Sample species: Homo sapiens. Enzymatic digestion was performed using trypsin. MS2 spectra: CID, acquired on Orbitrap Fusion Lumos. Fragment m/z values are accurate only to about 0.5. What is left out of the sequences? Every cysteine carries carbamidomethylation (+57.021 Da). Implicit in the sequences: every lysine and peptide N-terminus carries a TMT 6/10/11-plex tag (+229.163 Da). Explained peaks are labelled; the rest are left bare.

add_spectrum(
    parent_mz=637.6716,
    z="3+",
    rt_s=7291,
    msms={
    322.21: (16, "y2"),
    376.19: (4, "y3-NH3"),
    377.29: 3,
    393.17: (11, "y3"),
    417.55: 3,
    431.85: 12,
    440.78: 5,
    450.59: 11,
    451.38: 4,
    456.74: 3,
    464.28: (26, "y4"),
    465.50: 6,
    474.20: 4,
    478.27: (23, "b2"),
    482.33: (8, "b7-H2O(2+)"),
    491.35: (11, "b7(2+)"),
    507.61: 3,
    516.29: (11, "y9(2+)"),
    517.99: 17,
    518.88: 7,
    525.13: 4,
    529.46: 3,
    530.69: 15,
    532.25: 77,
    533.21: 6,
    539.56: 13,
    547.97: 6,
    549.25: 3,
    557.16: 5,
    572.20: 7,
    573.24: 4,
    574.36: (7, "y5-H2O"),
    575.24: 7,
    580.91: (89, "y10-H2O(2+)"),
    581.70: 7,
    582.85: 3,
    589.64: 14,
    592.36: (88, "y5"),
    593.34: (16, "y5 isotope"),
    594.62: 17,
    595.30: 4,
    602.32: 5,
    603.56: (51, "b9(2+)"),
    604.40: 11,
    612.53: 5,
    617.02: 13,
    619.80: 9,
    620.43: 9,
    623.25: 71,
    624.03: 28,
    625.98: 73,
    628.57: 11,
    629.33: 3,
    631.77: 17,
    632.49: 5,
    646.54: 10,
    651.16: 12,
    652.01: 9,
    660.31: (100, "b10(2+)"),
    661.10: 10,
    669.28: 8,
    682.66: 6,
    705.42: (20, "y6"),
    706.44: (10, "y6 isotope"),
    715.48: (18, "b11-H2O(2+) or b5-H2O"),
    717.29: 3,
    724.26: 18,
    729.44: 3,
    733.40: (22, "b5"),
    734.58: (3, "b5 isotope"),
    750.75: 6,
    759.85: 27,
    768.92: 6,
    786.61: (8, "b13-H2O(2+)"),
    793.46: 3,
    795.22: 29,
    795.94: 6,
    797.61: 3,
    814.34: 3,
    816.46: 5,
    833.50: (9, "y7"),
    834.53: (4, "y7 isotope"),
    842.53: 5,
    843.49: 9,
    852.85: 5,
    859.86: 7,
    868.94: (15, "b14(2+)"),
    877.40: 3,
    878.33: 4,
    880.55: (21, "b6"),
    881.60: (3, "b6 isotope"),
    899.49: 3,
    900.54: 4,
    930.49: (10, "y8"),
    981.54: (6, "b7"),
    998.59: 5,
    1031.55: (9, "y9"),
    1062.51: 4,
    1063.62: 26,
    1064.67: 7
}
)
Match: FTPGTFTN(-17.03)QIQAAFR (75%)
Neutral mass: 1909.993 Da